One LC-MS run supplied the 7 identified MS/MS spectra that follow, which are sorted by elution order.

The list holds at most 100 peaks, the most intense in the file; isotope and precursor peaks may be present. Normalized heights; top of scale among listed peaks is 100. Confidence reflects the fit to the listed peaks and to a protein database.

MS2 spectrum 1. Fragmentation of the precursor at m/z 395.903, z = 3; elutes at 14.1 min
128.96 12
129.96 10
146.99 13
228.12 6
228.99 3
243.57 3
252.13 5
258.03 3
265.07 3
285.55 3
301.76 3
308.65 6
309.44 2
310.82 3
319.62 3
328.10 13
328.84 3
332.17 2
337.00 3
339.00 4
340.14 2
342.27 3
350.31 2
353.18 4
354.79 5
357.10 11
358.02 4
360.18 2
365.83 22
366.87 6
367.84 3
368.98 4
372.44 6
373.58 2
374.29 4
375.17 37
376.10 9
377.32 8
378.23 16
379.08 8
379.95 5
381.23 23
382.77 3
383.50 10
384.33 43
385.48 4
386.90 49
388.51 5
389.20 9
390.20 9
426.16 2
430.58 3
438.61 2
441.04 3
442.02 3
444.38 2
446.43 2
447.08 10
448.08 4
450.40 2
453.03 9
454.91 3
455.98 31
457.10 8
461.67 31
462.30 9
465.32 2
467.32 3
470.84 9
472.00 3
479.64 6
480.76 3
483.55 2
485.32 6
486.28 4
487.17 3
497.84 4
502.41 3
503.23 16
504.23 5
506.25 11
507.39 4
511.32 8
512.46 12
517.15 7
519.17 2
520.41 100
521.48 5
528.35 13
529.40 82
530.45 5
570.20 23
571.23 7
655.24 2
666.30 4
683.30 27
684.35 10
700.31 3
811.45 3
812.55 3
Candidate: ARVENIKVEK (prob. 0.99)
Backbone bonds with an ion: 7 of 9
Identified fragments:
y_1+ 146.99
y_3+ 375.17
y_4+ 503.23
y_6++ 365.83
b_2+ 228.12
b_5+ 570.20
b_6+ 683.30
b_7+ 811.45
b_8++ 455.98
b_9++ 520.41
y_1-H2O+ 128.96
y_2-H2O+ 258.03
y_8-H2O++ 470.84
b_9-H2O++ 511.32
precursor-H2O+++ 390.20
y_3+ isotope 376.10
y_4+ isotope 504.23
b_5+ isotope 571.23
b_6+ isotope 684.35

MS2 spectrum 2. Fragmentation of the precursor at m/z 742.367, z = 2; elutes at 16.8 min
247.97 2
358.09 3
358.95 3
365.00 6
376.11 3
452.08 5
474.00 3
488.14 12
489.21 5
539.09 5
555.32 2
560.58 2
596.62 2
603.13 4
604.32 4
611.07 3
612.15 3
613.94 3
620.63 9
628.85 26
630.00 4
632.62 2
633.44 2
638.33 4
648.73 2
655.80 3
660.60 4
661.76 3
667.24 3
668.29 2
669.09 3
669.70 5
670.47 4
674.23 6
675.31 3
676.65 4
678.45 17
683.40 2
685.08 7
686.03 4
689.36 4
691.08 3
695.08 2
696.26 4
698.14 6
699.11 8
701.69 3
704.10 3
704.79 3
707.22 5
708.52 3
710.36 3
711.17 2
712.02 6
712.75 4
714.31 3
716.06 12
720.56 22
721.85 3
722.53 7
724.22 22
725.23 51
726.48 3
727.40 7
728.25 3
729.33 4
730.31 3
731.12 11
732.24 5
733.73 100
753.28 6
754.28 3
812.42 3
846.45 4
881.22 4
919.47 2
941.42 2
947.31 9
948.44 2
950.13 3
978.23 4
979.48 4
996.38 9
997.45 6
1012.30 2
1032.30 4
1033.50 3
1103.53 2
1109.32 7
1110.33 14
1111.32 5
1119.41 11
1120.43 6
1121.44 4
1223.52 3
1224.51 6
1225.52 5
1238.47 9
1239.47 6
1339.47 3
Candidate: GGLHSWDKDINGGK (prob. 0.99)
Backbone bonds with an ion: 9 of 13
Identified fragments:
y_5+ 488.14
y_6+ 603.13
y_7+ 731.12
y_8+ 846.45
y_9+ 1032.30
y_10+ 1119.41
y_11++ 628.85
b_4+ 365.00
b_5+ 452.08
b_6+ 638.33
b_7+ 753.28
b_8+ 881.22
b_9+ 996.38
b_10+ 1109.32
b_11+ 1223.52
y_4-NH3+ 358.09
y_11-H2O+ 1238.47
b_9-H2O+ 978.23
a_7+ 725.23
y_5+ isotope 489.21
y_7+ isotope 732.24
b_7+ isotope 754.28
b_9+ isotope 997.45
y_10+ isotope 1120.43

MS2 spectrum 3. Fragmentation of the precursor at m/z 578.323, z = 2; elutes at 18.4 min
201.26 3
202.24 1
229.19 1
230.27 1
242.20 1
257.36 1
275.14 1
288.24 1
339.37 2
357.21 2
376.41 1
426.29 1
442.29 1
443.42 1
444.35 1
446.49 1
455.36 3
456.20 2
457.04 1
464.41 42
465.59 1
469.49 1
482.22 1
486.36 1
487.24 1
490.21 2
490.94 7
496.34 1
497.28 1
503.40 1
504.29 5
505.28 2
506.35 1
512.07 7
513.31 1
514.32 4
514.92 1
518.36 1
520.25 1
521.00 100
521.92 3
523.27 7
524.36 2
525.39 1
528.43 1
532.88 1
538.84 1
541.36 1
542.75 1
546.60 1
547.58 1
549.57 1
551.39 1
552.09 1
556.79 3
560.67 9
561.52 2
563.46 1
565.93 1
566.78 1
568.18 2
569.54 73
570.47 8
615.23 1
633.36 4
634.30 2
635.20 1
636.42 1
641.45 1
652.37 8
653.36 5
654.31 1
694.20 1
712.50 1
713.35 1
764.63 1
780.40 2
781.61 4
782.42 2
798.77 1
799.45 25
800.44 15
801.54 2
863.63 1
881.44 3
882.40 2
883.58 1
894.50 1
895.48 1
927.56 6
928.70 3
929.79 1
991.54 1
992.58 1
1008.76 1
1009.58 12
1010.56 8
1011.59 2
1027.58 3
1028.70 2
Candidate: DLKFEFTKK (prob. 0.99)
Backbone bonds with an ion: 8 of 8
Identified fragments:
y_4+ 523.27
y_5+ 652.37
y_6+ 799.45
y_7+ 927.56
y_7++ 464.41
y_8++ 521.00
b_4+ 504.29
b_5+ 633.36
b_6+ 780.40
b_7+ 881.44
b_8+ 1009.58
a_2+ 201.26
precursor-H2O++ 569.54
y_4+ isotope 524.36
b_5+ isotope 634.30
y_6+ isotope 800.44
b_7+ isotope 882.40
y_7+ isotope 928.70
b_8+ isotope 1010.56

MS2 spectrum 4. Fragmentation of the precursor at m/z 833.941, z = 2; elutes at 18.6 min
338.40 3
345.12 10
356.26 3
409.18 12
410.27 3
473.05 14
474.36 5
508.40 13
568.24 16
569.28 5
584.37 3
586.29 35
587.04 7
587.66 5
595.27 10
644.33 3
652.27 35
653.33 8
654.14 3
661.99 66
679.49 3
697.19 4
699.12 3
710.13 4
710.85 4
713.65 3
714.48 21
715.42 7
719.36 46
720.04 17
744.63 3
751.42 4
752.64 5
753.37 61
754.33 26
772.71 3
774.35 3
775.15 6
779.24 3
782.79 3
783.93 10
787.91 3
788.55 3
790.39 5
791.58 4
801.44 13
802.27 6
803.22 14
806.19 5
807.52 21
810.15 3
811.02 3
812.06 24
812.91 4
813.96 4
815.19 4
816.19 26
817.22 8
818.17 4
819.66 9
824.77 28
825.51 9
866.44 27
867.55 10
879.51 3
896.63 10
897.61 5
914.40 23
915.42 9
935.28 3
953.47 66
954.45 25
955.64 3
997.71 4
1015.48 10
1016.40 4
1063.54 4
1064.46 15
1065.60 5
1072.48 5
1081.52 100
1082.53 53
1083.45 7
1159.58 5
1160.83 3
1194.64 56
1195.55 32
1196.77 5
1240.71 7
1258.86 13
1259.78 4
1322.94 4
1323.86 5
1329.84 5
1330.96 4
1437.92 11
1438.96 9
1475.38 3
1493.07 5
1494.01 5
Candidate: TQDKIQSITGSVAYR (prob. 0.99)
Backbone bonds with an ion: 11 of 14
Identified fragments:
y_3+ 409.18
y_5+ 595.27
y_6+ 652.27
y_7+ 753.37
y_8+ 866.44
y_9+ 953.47
y_10+ 1081.52
y_11+ 1194.64
y_12++ 661.99
y_13+ 1437.92
y_13++ 719.36
b_3+ 345.12
b_5+ 586.29
b_6+ 714.48
b_7+ 801.44
b_8+ 914.40
b_9+ 1015.48
b_10+ 1072.48
b_11+ 1159.58
y_10-H2O+ 1063.54
y_10-NH3+ 1064.46
b_5-H2O+ 568.24
b_12-H2O+ 1240.71
y_4+ or b_9++ 508.40
precursor-H2O++ 824.77
y_3+ isotope 410.27
y_6+ isotope 653.33
b_6+ isotope 715.42
y_7+ isotope 754.33
b_7+ isotope 802.27
y_8+ isotope 867.55
b_8+ isotope 915.42
y_9+ isotope 954.45
b_9+ isotope 1016.40
y_10-NH3+ isotope 1065.60
y_10+ isotope 1082.53
y_11+ isotope 1195.55
y_13+ isotope 1438.96

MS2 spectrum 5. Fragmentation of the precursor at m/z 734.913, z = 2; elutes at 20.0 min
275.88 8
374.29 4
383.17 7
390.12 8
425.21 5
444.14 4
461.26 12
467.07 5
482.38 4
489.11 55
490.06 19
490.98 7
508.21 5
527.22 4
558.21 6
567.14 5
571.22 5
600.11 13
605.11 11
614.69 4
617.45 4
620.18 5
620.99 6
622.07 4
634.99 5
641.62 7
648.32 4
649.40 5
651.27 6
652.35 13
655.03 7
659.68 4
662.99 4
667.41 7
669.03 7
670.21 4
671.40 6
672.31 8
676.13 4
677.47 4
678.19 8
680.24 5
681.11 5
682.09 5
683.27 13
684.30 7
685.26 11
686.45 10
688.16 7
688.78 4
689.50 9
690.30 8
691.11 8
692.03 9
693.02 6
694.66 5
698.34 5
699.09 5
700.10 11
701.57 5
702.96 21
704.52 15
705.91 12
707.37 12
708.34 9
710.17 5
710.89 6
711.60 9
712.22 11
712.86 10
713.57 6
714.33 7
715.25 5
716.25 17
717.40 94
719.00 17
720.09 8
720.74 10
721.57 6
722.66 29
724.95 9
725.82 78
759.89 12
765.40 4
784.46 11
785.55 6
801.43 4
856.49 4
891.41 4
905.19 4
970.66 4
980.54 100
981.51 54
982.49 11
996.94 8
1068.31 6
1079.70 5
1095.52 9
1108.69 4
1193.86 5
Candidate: M(+15.99)QNVPVTPIVINK (prob. 0.95)
Backbone bonds with an ion: 5 of 12
Identified fragments:
y_3+ 374.29
y_6+ 683.27
y_7+ 784.46
y_9+ 980.54
y_10+ 1079.70
b_3+ 390.12
b_4+ 489.11
b_6+ 685.26
b_10+ 1095.52
y_12-H2O++ 652.35
a_5+ 558.21
precursor-H2O++ 725.82
b_4+ isotope 490.06
y_6+ isotope 684.30
y_7+ isotope 785.55
y_9+ isotope 981.51

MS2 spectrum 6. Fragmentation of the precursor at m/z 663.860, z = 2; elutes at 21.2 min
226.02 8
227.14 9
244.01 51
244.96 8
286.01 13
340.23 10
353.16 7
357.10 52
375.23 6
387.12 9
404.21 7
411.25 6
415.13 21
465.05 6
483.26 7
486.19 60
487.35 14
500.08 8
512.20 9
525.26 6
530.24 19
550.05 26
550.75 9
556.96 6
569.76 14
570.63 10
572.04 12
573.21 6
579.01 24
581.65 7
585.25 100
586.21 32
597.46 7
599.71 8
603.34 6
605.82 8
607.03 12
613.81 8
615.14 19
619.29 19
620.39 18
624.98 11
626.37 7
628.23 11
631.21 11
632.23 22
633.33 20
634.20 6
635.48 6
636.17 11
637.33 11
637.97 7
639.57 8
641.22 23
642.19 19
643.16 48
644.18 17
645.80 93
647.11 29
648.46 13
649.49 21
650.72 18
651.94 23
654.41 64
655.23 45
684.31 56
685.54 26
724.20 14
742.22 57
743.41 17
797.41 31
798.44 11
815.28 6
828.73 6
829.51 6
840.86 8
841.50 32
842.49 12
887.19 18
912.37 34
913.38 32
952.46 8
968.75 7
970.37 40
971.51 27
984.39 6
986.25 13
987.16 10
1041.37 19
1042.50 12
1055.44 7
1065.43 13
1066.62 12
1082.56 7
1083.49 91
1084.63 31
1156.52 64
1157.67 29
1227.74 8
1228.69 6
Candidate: VADEDLVVEIPK (prob. 0.99)
Backbone bonds with an ion: 9 of 11
Identified fragments:
y_2+ 244.01
y_3+ 357.10
y_4+ 486.19
y_5+ 585.25
y_6+ 684.31
y_7+ 797.41
y_8+ 912.37
y_9+ 1041.37
y_10+ 1156.52
b_3+ 286.01
b_4+ 415.13
b_5+ 530.24
b_6+ 643.16
b_7+ 742.22
b_9+ 970.37
b_10+ 1083.49
y_2-H2O+ 226.02
b_7-H2O+ 724.20
b_10-H2O+ 1065.43
a_4+ 387.12
a_10+ 1055.44
precursor-H2O++ 654.41
y_4+ isotope 487.35
y_5+ isotope 586.21
b_6+ isotope 644.18
b_7+ isotope 743.41
y_7+ isotope 798.44
b_9+ isotope 971.51
y_9+ isotope 1042.50
b_10+ isotope 1084.63
y_10+ isotope 1157.67

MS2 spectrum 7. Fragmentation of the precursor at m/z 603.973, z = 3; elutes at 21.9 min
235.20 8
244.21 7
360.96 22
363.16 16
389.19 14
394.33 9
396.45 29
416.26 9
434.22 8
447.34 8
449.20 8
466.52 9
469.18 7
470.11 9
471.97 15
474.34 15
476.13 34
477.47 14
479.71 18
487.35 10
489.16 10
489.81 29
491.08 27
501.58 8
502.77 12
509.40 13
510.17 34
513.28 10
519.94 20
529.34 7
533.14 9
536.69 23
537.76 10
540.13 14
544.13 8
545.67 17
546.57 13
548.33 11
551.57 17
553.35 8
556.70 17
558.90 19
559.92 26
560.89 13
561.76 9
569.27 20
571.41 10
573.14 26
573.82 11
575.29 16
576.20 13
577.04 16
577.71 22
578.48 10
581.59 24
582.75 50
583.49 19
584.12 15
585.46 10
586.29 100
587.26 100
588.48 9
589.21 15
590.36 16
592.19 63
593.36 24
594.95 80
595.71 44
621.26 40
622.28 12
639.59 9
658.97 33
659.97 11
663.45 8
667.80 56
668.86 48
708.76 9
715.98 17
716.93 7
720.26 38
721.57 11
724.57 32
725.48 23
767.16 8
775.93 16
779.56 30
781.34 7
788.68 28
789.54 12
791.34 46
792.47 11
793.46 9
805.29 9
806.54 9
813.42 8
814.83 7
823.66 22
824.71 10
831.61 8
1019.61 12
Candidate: SFQIGADNGEAVM(+15.99)LTLK (prob. 0.99)
Backbone bonds with an ion: 9 of 16
Identified fragments:
y_4+ 474.34
y_5+ 621.26
y_6+ 720.26
y_7+ 791.34
y_9++ 489.16
y_13++ 667.80
y_14++ 724.57
b_3+ 363.16
b_4+ 476.13
b_5+ 533.14
b_10++ 510.17
b_11++ 545.67
b_15++ 775.93
y_3+ or y_6++ 360.96
b_12-H2O++ or b_6-H2O+ 586.29
b_12++ or y_11-H2O++ 594.95
y_5+ isotope 622.28
y_7+ isotope 792.47

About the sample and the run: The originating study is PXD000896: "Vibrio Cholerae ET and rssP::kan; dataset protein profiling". organism=Vibrio cholerae. The study asks how the rhomboid-like protease rhombosortase (RssP) affects the release of GlyGly-CTERM proteins such as the serine protease VesB by Vibrio cholerae. Culture supernatants of wild type and an rssP::kan insertion mutant grown in LB were pooled from three experiments, separated by SDS-PAGE into ten gel segments and compared by spectral counting. Pooled culture supernatants (20 µg protein) run on 10% Bis-Tris gel, cut into ten segments, reduced, alkylated, trypsin-digested; nanoLC-MS/MS on NanoAcquity with LTQ Orbitrap Velos, data-dependent top-15 acquisition. The digest was prepared with trypsin. Spectra were acquired on LTQ Orbitrap Velos. Expect fragment mass errors of up to 0.5 m/z.